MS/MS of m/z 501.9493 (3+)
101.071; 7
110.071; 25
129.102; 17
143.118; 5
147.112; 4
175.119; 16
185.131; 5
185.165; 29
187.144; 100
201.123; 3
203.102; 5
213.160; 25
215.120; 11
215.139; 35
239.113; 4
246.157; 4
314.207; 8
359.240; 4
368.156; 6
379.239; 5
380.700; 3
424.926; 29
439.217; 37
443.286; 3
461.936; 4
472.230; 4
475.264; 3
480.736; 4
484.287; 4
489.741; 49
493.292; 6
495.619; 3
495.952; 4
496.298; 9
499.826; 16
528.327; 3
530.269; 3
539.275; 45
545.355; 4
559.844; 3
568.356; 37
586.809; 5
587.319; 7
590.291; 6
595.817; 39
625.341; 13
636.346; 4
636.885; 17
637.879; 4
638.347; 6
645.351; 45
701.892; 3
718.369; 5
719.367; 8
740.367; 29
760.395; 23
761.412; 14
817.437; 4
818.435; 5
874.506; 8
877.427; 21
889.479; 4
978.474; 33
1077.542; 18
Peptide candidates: {"TLVIVTHDEHLAR": "very high"}
Modifications: none | Formula: C66H110N20O20 | Error: +3.7 ppm | Source protein: ABC transporter related (Amuc_0403, B2UNC9) | Position in protein: 191-203 | Protein's organism: Akkermansia muciniphila | Observed mass: 1502.826 Da | Stretches of unproven order: none
What each peak is: 175.119 y1, 246.157 y2, 359.240 y3, 496.298 y4, 625.341 y5, 740.367 y6, 877.427 y7, 439.217 y7(2+), 978.474 y8, 489.741 y8(2+), 1077.542 y9, 539.275 y9(2+), 595.817 y10(2+), 645.351 y11(2+), 701.892 y12(2+), 215.139 b2, 314.207 b3, 480.736 y8-H2O(2+), 530.269 y9-H2O(2+), 586.809 y10-H2O(2+), 636.346 y11-H2O(2+), 187.144 a2, 185.165 int LV-CO, 201.123 int VT, 213.160 int LV, 239.113 int TH, 110.071 Imm-H

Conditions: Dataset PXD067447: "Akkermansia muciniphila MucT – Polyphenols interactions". The biological material was derived from Akkermansia muciniphila ATCC BAA-835. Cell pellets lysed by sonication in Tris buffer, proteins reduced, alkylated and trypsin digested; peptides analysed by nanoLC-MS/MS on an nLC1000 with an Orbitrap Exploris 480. Sample conditions: strain: MucT (ATCC BAA-835); material: cells; medium: basal medium; treatment: vehicle control; time: 21 h. Digestion was done with trypsin. The instrument in this experiment was Orbitrap Exploris 480; ions were fragmented by HCD.